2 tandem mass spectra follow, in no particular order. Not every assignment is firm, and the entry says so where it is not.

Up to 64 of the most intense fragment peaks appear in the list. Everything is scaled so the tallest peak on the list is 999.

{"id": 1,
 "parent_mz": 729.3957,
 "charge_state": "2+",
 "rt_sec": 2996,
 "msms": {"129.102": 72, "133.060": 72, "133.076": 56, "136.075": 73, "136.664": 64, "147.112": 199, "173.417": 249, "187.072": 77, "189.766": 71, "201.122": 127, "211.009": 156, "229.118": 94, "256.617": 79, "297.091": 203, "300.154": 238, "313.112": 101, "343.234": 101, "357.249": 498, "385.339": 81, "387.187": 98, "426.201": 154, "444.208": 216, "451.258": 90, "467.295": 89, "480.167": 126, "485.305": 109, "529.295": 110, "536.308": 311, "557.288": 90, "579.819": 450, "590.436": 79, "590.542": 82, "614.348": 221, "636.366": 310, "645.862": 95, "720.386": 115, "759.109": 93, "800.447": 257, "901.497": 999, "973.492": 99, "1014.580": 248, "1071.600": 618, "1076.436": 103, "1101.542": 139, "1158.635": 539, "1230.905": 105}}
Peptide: ADLSGITK[+58.0055]EQPLK, 75%; or another sequence or form, 25%
Peak annotations:
129.102  y1-H2O
147.112  y1
187.072  b2
201.122  int LS
229.118  int DL
300.154  b3
357.249  y3
387.187  b4
426.201  b5-H2O
444.208  b5
451.258  y7++
467.295  y4-H2O
485.305  y4
529.295  a6
536.308  y9++
557.288  b6
579.819  y10++
614.348  y5
636.366  y11++
720.386  precursor-H2O++
800.447  y6
901.497  y7
973.492  b9
1014.580  y8
1071.600  y9
1101.542  b10
1158.635  y10

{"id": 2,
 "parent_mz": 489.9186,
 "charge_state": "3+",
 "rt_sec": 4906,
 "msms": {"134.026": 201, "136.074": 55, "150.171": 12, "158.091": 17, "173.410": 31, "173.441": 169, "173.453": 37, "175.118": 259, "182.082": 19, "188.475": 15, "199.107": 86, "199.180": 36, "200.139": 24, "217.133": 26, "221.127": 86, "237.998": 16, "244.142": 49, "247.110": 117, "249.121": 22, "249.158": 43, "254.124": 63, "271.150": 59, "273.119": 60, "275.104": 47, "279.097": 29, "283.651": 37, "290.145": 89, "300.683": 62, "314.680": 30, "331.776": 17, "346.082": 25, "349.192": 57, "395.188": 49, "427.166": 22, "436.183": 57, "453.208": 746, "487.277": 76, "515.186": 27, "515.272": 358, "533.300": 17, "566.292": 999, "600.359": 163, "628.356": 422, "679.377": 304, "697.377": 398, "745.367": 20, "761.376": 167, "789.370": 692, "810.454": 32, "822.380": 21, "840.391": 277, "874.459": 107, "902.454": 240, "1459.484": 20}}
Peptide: NRPFLC[+58.0055]ILYDR, 99%
Peak annotations:
136.074  immonium Y
158.091  y1-NH3
175.118  y1
247.110  int LC[+58.0055]-CO
254.124  b2-NH3
271.150  b2
273.119  y2-NH3
275.104  int LC[+58.0055]
279.097  int YD
283.651  y4++
290.145  y2
314.680  b5++
395.188  b6++
436.183  y3-NH3
453.208  y3
487.277  a4
515.272  b4
566.292  y4
600.359  a5
628.356  b5
679.377  y5
761.376  a6
789.370  b6
822.380  y6-H2O
840.391  y6
874.459  a7
902.454  b7

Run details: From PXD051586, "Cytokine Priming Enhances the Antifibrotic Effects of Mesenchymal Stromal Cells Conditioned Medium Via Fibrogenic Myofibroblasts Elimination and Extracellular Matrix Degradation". The biological material was derived from Homo sapiens. Conditions of this sample: strain: adipose-derived mesenchymal stromal cells; material: conditioned medium; treatment: none (resting); extract: proteins retained on 3 kDa filter. The protease used was trypsin. The measurements were made on Orbitrap Fusion.